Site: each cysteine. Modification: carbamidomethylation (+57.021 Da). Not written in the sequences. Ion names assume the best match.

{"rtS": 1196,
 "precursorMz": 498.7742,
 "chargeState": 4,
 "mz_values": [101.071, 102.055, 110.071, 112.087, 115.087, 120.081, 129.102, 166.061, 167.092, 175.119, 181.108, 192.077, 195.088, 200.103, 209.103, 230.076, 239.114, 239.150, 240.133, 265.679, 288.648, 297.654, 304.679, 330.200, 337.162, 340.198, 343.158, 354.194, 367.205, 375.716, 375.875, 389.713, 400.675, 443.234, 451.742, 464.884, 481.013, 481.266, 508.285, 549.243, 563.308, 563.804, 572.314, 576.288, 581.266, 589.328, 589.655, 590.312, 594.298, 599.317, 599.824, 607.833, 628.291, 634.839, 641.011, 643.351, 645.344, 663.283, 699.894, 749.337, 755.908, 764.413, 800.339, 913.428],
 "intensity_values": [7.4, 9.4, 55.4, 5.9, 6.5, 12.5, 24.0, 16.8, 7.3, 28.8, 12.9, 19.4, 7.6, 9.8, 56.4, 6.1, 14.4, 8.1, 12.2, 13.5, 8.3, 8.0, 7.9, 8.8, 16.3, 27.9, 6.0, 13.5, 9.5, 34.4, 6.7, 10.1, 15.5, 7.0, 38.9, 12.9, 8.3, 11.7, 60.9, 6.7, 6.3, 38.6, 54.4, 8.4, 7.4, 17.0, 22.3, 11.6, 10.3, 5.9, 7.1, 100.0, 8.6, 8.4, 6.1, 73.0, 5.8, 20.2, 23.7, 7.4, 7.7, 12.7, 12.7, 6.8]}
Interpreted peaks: y1 (175.119), y4 2+ (265.679), y5 2+ (330.200), y7 2+ (451.742), y8 2+ (508.285), y9 2+ (572.314), y10 2+ (607.833), y11 2+ (643.351), y12 2+ (699.894), y13 2+ (764.413), y16 3+ (641.011), y16 4+ (481.013), b2 (209.103), b3 (337.162), b5 (594.298), b5 2+ (297.654), b6 2+ (354.194), b7 2+ (389.713), y7-NH3 2+ (443.234), y9-H2O 2+ (563.308), y9-NH3 2+ (563.804), y10-NH3 2+ (599.317), y11-NH3 2+ (634.839), y13-NH3 2+ (755.908), b5-H2O (576.288), b5-H2O 2+ (288.648), a2 (181.108), internal AQ (200.103), Imm-Q (101.071), Imm-E (102.055), Imm-H (110.071), Imm-R-NH3 (112.087), y16 4+ 13C (481.266), y10-NH3 2+ 13C (599.824)
Likeliest peptide: AHQKELAAQLNEEAKRR (high, 99%)
PTMs: none
Mass error: +0.8 ppm
Backbone bonds with an ion: 13 of 16
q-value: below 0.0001
Protein: FACT complex subunit SPT16 (SUPT16H, Q9Y5B9)
Position in protein: 476-492
Species: Homo sapiens
Precursor neutral mass: 1991.068 Da
Order not fixed by the main ion series: N11-E12, A14-R16

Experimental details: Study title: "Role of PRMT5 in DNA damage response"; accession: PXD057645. The origin of the sample is Homo sapiens. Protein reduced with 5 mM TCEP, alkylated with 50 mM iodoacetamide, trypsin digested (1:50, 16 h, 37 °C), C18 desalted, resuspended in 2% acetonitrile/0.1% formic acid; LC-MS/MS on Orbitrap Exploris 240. Digestion was done with trypsin. How were the spectra acquired? On Orbitrap Exploris 240, using HCD.